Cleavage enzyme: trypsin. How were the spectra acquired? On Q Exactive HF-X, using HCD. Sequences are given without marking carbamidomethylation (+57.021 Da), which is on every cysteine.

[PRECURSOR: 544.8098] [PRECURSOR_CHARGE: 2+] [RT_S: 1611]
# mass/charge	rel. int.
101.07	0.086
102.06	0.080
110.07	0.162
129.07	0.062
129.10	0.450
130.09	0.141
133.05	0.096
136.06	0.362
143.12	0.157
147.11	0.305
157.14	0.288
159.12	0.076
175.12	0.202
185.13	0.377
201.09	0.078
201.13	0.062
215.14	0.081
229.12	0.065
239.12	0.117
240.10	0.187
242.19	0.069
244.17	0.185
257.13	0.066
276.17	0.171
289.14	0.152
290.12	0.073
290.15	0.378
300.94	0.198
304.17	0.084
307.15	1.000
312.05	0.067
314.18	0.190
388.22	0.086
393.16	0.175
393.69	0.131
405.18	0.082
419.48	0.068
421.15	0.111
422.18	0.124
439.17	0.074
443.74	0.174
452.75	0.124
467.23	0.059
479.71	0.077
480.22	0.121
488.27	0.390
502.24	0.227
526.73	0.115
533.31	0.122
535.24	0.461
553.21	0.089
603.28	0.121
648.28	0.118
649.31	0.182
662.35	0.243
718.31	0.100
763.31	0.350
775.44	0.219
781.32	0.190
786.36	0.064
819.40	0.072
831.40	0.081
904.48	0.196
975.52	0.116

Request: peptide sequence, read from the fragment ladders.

At charge 2+, a precursor m/z of 544.8098 gives a neutral mass of 1087.605 Da.

Stepping through the y ions from the C-terminus, beginning from water plus a proton (19.018):
y1 175.12: +156.10 = R
y2 276.17: +101.05 = T
y4 533.31: +257.14 = a gap (could be E + K, or R + T, in either order)
y5 662.35: +129.04 = E
y6 775.44: +113.09 = L/I
y7 904.48: +129.04 = E
y8 975.52: +71.04 = A
Intact peptide (MH+) less the final y ion: 113.09 = L/I

Take a proton (1.007) as the start and read the b series from the N-terminus:
b2 185.13: +184.12 = a gap (could be A + L/I, in either order)
b3 314.18: +129.05 = E

That gives LAELE[257.14 Da]TR; these steps do not settle the rest. L = Leu or Ile.

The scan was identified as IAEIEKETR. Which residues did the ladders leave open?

KE accounts for the 257.14 gap (calc. 257.138).
The whole peptide comes to 1087.587 Da, against 1087.605 measured.

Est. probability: 99%
Peak labels: 175.12 -> y1 | 276.17 -> y2 | 533.31 -> y4 | 662.35 -> y5 | 775.44 -> y6 | 388.22 -> y6^2 | 904.48 -> y7 | 452.75 -> y7^2 | 975.52 -> y8 | 488.27 -> y8^2 | 185.13 -> b2 | 314.18 -> b3 | 443.74 -> y7-H2O^2 | 157.14 -> a2 | 102.06 -> immonium E